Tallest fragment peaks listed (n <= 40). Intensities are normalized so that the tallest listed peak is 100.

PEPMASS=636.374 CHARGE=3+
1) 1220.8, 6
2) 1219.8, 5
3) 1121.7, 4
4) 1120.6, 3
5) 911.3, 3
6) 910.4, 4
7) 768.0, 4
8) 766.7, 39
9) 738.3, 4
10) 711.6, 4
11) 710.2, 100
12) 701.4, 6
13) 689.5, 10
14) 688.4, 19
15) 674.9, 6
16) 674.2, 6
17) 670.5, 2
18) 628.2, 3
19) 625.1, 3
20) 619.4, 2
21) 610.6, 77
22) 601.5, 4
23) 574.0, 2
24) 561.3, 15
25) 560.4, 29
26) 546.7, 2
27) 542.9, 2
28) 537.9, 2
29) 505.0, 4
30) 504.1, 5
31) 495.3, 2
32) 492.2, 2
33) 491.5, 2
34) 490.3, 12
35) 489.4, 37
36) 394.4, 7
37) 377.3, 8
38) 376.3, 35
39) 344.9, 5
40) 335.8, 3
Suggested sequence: [TMT6plex]-FDFVDGPLVQALK[TMT6plex], 0.99
PTMs: a TMT 6/10/11-plex tag on the N-terminus and a TMT 6/10/11-plex tag on K13
Calculated mass: 1906.0970 Da
Taxon: Paratrimastix pyriformis
Measured neutral mass: 1906.100 Da
Order not fixed by the main ion series: F3-V4, D5-G6, P7-L8
Identified fragments:
y4++: 344.9
y1: 376.3
b1: 377.3
y5++: 394.4
y2: 489.4
y2 13C: 490.3
b2: 492.2
y3: 560.4
b9-H2O++: 601.5
b9++: 610.6
y4-H2O: 670.5
y4: 688.4
y4 13C: 689.5
b11++: 710.2
b4: 738.3
b12++: 766.7
b6: 910.4
b6 13C: 911.3
b8: 1120.6
b9: 1219.8

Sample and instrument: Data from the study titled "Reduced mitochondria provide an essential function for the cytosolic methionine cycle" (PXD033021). Derived from Paratrimastix pyriformis. Conditions of this sample: material: cells; tmt channels: differential centrifugation subcellular fractions (LOPIT). The digestion used trypsin. Setup: Orbitrap Fusion, CID. Fragment masses are of low resolution, good to about 0.5 m/z.